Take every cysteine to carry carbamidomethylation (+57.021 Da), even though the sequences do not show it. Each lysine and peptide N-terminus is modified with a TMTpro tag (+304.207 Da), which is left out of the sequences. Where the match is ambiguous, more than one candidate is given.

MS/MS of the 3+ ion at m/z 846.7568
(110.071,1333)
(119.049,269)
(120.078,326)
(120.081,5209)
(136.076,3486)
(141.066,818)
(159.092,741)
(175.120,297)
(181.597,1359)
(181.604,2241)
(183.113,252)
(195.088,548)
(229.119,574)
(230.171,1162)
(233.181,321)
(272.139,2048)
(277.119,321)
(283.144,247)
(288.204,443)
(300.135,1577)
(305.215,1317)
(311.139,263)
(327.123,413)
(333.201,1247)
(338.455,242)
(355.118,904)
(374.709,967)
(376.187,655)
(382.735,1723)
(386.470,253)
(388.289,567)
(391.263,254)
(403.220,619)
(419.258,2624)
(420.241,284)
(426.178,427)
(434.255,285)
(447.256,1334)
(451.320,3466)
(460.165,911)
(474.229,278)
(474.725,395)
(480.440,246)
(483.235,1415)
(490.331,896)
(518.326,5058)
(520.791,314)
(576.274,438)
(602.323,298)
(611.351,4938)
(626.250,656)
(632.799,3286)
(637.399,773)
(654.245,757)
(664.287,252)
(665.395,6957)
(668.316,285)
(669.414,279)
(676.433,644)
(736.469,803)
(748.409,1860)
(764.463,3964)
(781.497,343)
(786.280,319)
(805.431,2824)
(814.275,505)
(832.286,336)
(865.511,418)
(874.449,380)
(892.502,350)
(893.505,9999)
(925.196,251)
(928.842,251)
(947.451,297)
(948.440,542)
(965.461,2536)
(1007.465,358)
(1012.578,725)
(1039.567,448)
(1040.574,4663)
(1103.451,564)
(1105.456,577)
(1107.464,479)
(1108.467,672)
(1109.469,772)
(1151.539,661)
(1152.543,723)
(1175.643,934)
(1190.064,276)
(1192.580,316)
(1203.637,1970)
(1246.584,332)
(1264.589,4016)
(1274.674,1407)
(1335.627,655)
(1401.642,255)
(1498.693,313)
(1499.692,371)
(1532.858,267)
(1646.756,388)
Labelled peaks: 110.071 = immonium H | 120.081 = immonium F | 136.076 = immonium Y | 159.092 = immonium W | 195.088 = internal GH | 229.119 = internal VE | 272.139 = internal P[+15.9949]W-CO | 277.119 = internal EF | 283.144 = internal FY-CO | 300.135 = internal P[+15.9949]W | 305.215 = cleaved tag | 311.139 = internal FY | 355.118 = internal CGH | 374.709 = y3^2 | 376.187 = internal FVE | 391.263 = a1 | 403.220 = y4^2 | 419.258 = b1 | 451.320 = y1 | 460.165 = internal P[+15.9949]WC | 474.725 = y5-NH3^2 | 483.235 = y5^2 | 490.331 = a2 | 518.326 = b2 | 576.274 = y6^2 | 611.351 = y2 | 632.799 = y7^2 | 637.399 = a3 | 654.245 = internal P[+15.9949]WCGH | 665.395 = b3 | 668.316 = y8^2 | 736.469 = a4 | 748.409 = y3 | 764.463 = b4 | 805.431 = y4 | 814.275 = internal P[+15.9949]WCGHC | 865.511 = a5 | 893.505 = b5 | 948.440 = y5-NH3 | 965.461 = y5 | 1012.578 = a6 | 1040.574 = b6 | 1151.539 = y6 | 1152.543 = y6 13C | 1175.643 = a7 | 1203.637 = b7 | 1264.589 = y7 | 1274.674 = b8 | 1335.627 = y8 | 1498.693 = y9 | 1499.692 = y9 13C
First choice: NVFVEFYAP[+15.9949]WCGHCK (good)
Mods: oxidation on P9
Calculated mass: 2537.2481 Da
Precursor error: +0.2 ppm
Bond coverage: 14 of 14
From protein: Protein disulfide-isomerase (P4hb, P09103)
Observed mass: 2537.249 Da

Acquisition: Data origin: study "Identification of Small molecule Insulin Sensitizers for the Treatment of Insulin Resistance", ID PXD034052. Sample: Mus musculus. Recorded for this sample: multiplex: pooled TMTpro-16plex channels of mixed experimental conditions. The protease here was trypsin. The fragmentation method was HCD, and the measurements were made on Orbitrap Eclipse.